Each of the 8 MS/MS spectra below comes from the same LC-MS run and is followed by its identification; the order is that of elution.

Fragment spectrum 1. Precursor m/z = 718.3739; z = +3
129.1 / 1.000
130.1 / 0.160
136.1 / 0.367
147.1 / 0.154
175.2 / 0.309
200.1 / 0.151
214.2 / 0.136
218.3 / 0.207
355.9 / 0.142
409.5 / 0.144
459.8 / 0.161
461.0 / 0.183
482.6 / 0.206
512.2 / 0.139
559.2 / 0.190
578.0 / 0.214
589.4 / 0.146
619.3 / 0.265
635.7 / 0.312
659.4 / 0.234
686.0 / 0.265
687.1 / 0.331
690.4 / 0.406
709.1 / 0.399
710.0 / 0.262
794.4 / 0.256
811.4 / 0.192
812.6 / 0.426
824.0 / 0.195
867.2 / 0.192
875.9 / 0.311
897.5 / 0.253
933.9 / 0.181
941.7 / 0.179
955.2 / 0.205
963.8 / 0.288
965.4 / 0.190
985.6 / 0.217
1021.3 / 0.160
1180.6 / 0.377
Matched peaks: y1 +K (147.1); y2 +A (218.3); y8 (897.5); y11 +PSV (1180.6); y15^2 (811.4); y16^2 +E (875.9); y17^2 +M (941.7); b6 (589.4); b13^2 (686.0); y1-H2O (129.1); y2-H2O (200.1); y16-H2O^2 (867.2)
Likeliest peptide: LASMEGQQKPSVNVSHLEAK
Certainty: confident, 99%
Other contenders: none found
Observed mass: 2152.100 Da; Residues whose order the peaks leave open: L1-S3, Q7-K9, P10-V12, V14-E18

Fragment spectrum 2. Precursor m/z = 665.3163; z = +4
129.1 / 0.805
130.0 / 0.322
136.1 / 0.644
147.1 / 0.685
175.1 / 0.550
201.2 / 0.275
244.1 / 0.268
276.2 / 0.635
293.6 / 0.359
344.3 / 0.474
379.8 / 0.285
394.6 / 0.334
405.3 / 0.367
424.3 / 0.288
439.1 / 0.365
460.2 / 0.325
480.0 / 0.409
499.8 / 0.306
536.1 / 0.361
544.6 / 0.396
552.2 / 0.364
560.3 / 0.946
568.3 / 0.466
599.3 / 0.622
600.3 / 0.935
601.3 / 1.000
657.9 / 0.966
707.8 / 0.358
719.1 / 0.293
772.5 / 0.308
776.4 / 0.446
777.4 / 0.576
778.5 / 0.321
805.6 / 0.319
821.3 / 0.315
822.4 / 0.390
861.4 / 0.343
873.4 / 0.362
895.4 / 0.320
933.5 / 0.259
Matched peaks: y1 +R (175.1); y2 +T (276.2); y3 +E (405.3); y7 (873.4); y11^2 (657.9); y11^3 (439.1); b7 (776.4); b7-H2O^2 (379.8)
Likeliest peptide: HHNQSTAINLNNPESQSMHLETR
Certainty: probable, 85%
Other contenders: none found
Observed mass: 2657.236 Da; Residues whose order the peaks leave open: H1-A7, I8-N12, P13-Q16, S17-L20

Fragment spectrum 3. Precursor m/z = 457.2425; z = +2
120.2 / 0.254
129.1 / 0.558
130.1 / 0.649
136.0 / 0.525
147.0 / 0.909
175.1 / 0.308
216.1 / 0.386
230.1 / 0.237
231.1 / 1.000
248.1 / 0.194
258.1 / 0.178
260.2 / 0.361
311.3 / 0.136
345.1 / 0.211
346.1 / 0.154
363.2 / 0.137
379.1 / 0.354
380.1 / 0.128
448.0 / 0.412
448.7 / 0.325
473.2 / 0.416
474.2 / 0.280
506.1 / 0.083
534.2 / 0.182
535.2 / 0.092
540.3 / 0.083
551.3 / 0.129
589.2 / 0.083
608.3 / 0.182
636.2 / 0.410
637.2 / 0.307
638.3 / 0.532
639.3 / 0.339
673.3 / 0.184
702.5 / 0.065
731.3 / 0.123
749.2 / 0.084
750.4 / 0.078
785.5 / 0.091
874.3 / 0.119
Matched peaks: y1 +K (147.0); y2 +I (260.2); y4 +QY (551.3); y5 +S (638.3); y6 +F (785.5); b3 +QFS (363.2); y1-H2O (129.1); y4-NH3 (534.2); b2-H2O (258.1); b3-H2O (345.1); b4-H2O (473.2); b5-H2O (636.2); b6-H2O (749.2); a2 (248.1); prec-H2O^2 (448.0); F immonium (120.2); Y immonium (136.0)
Likeliest peptide: QFSQYIK
Certainty: probable, 90%
Other contenders: none found
Observed mass: 912.470 Da; Residues whose order the peaks leave open: Q4-Y5

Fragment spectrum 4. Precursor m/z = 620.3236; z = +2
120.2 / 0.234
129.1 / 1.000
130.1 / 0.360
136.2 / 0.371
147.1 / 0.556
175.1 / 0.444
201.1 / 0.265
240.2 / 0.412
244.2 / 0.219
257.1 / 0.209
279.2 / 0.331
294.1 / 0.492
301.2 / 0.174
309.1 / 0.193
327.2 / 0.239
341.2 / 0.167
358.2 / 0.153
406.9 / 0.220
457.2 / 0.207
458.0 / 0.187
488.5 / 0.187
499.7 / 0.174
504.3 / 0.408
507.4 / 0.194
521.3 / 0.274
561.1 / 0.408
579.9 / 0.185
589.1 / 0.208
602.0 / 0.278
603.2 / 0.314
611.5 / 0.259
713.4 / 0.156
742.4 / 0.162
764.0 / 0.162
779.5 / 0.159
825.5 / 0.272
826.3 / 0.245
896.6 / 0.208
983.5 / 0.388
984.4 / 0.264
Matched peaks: y1 +K (147.1); y2 +F (294.1); y4 +PI (504.3); y7 +GYT (825.5); y8 +A (896.6); y9 +S (983.5); b2 +QQ (257.1); y1-H2O (129.1); b3-NH3 (327.2); prec-H2O^2 (611.5); Y immonium (136.2); y9+i (984.4)
Likeliest peptide: QQSAGYTPIFK
Certainty: probable, 95%
Other contenders: none found
Observed mass: 1238.633 Da; Residues whose order the peaks leave open: G5-T7, P8-I9

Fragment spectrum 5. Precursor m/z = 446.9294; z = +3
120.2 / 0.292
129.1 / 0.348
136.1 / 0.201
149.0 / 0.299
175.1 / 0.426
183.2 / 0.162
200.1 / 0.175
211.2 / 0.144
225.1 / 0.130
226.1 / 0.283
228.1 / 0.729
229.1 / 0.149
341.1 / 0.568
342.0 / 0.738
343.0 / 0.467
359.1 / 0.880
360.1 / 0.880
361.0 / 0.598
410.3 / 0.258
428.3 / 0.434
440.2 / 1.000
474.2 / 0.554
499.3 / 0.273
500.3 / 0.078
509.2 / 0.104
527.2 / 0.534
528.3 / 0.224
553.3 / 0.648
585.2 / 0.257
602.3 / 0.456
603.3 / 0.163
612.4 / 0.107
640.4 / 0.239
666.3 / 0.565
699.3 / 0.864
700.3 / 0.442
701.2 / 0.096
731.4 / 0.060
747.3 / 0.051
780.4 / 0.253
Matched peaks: y1 +R (175.1); y3 +LA (359.1); y4 +D (474.2); y5 +Q (602.3); y6 +P (699.3); b4 (428.3); b5 +V (527.2); b6 +L (640.4); y2-H2O (228.1); y5-NH3 (585.2); b5-H2O (509.2); a5 (499.3); y3-H2O or y6-H2O^2 (341.1); b5+i (528.3); y5+i (603.3); y6+i (700.3)
Likeliest peptide: KEGLVLPQDLAR
Certainty: confident, 99%
Other contenders: none found
Observed mass: 1337.766 Da; Residues whose order the peaks leave open: K1-L4, L10-A11

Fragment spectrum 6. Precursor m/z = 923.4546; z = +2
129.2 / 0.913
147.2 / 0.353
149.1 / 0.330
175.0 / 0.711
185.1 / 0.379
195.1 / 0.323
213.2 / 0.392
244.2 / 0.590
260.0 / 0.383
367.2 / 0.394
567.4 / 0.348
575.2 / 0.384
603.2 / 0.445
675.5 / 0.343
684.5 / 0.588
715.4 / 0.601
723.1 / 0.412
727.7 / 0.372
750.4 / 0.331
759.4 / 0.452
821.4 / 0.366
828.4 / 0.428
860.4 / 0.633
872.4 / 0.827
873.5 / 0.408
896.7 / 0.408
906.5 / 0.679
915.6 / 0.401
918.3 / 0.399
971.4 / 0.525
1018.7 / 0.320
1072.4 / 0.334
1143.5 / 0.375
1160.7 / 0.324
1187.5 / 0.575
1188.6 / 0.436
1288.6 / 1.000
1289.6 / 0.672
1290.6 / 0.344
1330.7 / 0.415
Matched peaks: y1 +K (147.2); y6 (759.4); y7 +L (872.4); y8 +V (971.4); y10 +TA (1143.5); b2 +MQ (260.0); y7+i (873.5)
Likeliest peptide: MQAGEGETAVLNQLQEK
Certainty: probable, 90%
Other contenders: none found
Observed mass: 1844.895 Da; Residues whose order the peaks leave open: M1-Q2, A3-E7, T8-A9, N12-E16

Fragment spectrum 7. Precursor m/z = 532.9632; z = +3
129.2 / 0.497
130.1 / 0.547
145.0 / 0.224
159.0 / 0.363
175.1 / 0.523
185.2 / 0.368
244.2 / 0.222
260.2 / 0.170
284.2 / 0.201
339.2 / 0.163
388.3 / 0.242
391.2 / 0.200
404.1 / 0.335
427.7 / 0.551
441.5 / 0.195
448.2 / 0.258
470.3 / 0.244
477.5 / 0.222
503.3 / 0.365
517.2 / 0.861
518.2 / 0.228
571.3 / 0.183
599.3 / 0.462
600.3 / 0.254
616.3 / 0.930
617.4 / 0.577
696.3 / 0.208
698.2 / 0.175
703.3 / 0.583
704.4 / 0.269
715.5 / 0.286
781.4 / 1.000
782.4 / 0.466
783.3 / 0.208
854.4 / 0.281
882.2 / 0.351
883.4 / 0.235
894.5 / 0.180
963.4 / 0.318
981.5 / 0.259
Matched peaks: y1 +R (175.1); y3 +ND (404.1); y4 +I (517.2); y5 +V (616.3); y6 +S (703.3); b2 +IA (185.2); b7 (781.4); b7^2 (391.2); b8 +L (894.5); b8^2 (448.2); b9 +S (981.5); y10-H2O^2 (571.3); b9-H2O (963.4); y4+i (518.2); y6+i (704.4); b7+i (782.4)
Likeliest peptide: IARPDLDLSVINDR
Certainty: probable, 95%
Other contenders: none found
Observed mass: 1595.868 Da; Residues whose order the peaks leave open: I1-A2, R3-D7, N12-D13

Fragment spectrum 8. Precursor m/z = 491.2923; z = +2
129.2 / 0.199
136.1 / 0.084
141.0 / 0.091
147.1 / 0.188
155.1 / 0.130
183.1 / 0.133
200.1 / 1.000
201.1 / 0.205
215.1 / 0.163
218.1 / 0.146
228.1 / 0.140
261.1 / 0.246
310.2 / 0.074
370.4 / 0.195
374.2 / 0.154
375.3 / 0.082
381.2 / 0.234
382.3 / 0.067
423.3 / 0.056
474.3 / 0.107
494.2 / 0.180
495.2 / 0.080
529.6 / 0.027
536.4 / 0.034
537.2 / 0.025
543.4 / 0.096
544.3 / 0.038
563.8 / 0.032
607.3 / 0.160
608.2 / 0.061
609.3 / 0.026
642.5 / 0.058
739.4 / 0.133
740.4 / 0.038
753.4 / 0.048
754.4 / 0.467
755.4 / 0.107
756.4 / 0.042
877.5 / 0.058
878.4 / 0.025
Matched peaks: y1 +K (147.1); y2 +A (218.1); y3 +Y (381.2); y4 +L (494.2); y5 +L (607.3); y6 +F (754.4); b2 +NI (228.1); y1-H2O (129.2); a2 (200.1); Y immonium (136.1); y3+i (382.3); y4+i (495.2); y5+i (608.2); y6+i (755.4)
Likeliest peptide: NIFLLYAK
Certainty: confident, 98%
Other contenders: none found
Observed mass: 980.570 Da; Residues whose order the peaks leave open: N1-I2

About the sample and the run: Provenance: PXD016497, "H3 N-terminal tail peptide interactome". Material from Xenopus laevis was analysed. Recorded for this sample: material: egg extract; extract: biotinylated H3.3 N-terminal tail peptide pull-down, streptavidin beads. Enzyme: trypsin. Acquired on Orbitrap Fusion with HCD. Fragments were measured at unit resolution, so match them within 0.5 m/z.